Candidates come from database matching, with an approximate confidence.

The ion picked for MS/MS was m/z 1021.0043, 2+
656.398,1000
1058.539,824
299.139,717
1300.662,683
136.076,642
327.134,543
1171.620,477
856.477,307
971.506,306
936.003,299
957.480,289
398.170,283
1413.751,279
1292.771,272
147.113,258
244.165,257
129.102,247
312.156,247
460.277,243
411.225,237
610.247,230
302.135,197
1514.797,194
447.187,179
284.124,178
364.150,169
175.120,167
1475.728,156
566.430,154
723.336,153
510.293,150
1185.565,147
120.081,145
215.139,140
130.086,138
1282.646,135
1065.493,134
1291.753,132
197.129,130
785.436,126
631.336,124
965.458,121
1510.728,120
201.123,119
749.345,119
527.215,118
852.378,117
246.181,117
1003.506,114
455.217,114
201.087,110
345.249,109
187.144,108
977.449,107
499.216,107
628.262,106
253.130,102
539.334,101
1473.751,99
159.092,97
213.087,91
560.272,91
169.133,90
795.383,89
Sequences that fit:
  YYAETIELSDAEPVDVVK: secure, 99%
Modified residues: none; Monoisotopic mass: 2039.9939 Da; Mass error: +0.1 ppm; Share of listed intensity explained: 74%; Observed mass: 2039.994 Da
Assigned peaks:
147.113	y1
246.181	y2
345.249	y3
460.277	y4
656.398	y6
785.436	y7
856.477	y8
971.506	y9
1058.539	y10
1171.620	y11
1300.662	y12
1413.751	y13
1514.797	y14
327.134	b2
398.170	b3
527.215	b4
628.262	b5
129.102	y1-H2O
130.086	y1-NH3
1282.646	y12-H2O
610.247	b5-H2O
723.336	b6-H2O
852.378	b7-H2O
965.458	b8-H2O
299.139	a2
499.216	a4
169.133	int PV-CO
187.144	int TI-CO
197.129	int PV
201.087	int AE
201.123	int LS
215.139	int TI
284.124	int AET-H2O
302.135	int AET
312.156	int PVD
364.150	int YAE
411.225	int PVDV
510.293	int PVDVV
136.076	imm. Y

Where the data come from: The digest was prepared with trypsin. The spectra come from Q Exactive HF, and fragmentation was by HCD.